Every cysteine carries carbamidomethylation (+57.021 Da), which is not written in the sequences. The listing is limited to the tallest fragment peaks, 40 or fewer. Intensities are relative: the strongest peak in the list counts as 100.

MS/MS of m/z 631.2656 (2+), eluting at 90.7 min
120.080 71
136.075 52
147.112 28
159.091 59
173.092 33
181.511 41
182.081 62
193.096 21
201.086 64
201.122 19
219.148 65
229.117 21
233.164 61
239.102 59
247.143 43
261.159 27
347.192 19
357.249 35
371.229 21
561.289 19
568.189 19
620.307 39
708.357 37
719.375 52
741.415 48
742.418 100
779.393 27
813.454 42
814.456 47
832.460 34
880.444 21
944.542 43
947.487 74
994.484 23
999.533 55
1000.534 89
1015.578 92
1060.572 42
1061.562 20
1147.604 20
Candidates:
* FMCEVQVEGY	70%
Neutral mass: 1260.517 Da
Matched peaks:
y1 182.08
y2 239.10
b4 568.19
imm(F) 120.08
imm(Y) 136.08

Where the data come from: This sample is of Homo sapiens origin. Peptides were generated by digestion with trypsin. Tandem mass spectra were obtained on Orbitrap Eclipse.